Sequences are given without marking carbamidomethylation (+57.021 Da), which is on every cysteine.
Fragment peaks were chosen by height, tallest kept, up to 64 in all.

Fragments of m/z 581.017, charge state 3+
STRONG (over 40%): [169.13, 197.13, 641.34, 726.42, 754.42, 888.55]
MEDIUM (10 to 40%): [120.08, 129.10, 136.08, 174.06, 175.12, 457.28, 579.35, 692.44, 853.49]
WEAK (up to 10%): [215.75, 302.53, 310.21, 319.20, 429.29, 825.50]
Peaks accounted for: y3 +TAK 319.20, y5 +FL 579.35, y6 +L 692.44, y8 +PV 888.55, b6 641.34, b7 +L 754.42, b8 +V 853.49, y1-H2O 129.10, a7 726.42, a8 825.50, internal-VP-CO 169.13, internal-VP 197.13, internal-LVP 310.21, internal-PVLF 457.28, immonium F 120.08
Putative peptide: LREAGNLVPVLFLTAK, 0.90
Formula: C81H137N21O21
Calculated mass: 1740.0298 Da
Bond coverage: 6 of 15
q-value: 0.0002
Measured neutral mass: 1740.029 Da
Order taken from the database: L1-N6, P9-V10, F12-L13, T14-K16

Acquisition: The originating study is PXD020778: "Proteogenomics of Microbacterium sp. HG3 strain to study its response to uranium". organism=Microbacterium sp. Proteins were separated by SDS-PAGE, gel bands were excised and digested with trypsin, and peptides were analysed by nanoLC-MS/MS with a 180-min gradient on a Q Exactive HF. Conditions of this sample: strain: HG3. The peptides result from digestion with trypsin. Analysis was carried out on Q Exactive HF.